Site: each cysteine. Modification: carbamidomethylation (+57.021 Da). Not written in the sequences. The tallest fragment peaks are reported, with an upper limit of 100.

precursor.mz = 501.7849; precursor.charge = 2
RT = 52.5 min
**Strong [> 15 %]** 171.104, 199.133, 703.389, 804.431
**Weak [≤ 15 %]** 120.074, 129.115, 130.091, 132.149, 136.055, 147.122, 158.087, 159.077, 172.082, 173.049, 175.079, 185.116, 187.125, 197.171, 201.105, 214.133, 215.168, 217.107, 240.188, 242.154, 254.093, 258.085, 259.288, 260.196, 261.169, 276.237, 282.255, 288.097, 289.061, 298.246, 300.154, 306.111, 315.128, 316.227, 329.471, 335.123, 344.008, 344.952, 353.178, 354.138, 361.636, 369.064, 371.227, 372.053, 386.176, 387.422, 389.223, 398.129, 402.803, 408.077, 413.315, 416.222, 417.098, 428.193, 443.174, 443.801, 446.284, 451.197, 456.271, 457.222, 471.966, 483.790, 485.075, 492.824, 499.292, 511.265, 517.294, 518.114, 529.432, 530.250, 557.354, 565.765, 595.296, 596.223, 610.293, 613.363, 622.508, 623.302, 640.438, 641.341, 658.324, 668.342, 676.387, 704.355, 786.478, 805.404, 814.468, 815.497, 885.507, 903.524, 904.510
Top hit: VVTWQLEK
Confidence: high
Also possible: none found
Chemical formula: C47H75N11O13
Theoretical neutral mass: 1001.5546 Da
Precursor mass error: +0.7 ppm
Observed mass: 1001.555 Da
Assigned peaks: 517.294 [y4], 703.389 [y5 +W], 804.431 [y6 +T], 903.524 [y7 +V], 130.091 [y1-NH3], 371.227 [y3-H2O], 499.292 [y4-H2O], 885.507 [y7-H2O]

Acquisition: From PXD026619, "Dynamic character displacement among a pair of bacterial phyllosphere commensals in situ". Species in the dataset: Rhizobium sp. Leaf68 and Sphingomonas sp. Leaf257. The peptides come from proteins digested with trypsin. Acquired on Orbitrap Fusion with HCD.